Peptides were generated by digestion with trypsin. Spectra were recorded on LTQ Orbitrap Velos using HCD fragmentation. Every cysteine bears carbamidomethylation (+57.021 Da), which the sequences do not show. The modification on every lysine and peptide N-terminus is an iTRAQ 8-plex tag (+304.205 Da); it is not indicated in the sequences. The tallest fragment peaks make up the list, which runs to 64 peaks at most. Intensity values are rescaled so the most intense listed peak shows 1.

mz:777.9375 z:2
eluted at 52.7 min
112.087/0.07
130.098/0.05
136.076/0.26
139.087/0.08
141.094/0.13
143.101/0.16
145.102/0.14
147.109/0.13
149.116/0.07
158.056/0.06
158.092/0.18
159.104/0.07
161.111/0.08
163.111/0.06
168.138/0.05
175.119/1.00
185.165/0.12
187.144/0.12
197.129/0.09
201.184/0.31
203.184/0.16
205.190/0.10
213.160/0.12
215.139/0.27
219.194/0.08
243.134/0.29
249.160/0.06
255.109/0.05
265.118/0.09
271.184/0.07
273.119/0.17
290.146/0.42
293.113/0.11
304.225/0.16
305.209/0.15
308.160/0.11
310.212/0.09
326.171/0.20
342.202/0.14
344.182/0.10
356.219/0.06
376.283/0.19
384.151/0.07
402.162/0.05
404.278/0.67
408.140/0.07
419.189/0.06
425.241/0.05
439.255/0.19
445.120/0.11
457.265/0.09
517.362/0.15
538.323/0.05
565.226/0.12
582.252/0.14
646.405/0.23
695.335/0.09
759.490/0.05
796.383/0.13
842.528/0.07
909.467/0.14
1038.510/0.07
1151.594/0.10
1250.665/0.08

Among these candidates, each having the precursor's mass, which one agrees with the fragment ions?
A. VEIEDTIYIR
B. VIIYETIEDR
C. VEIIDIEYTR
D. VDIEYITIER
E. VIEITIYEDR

Answer: E, VIEITIYEDR. b and y ions with a match: 5 for A, 7 for B, 7 for C, 3 for D and 13 for E.

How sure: almost certain, 99%
Peak labels: 112.087 [imm(R-NH3)], 136.076 [imm(Y)], 158.092 [y1-NH3], 175.119 [y1], 187.144 [int. IT-CO], 197.129 [int. IT-H2O], 215.139 [int. IT], 243.134 [int. IE], 265.118 [int. YE-CO], 273.119 [y2-NH3], 290.146 [y2], 293.113 [int. YE], 305.209 [intact tag], 326.171 [int. EIT-H2O], 344.182 [int. EIT], 356.219 [int. IEI], 376.283 [a1], 402.162 [y3-NH3], 404.278 [b1], 408.140 [int. YED], 419.189 [y3], 457.265 [int. IEIT], 517.362 [b2], 565.226 [y4-NH3], 582.252 [y4], 646.405 [b3], 695.335 [y5], 759.490 [b4], 796.383 [y6], 842.528 [b5-H2O], 909.467 [y7], 1038.510 [y8], 1151.594 [y9]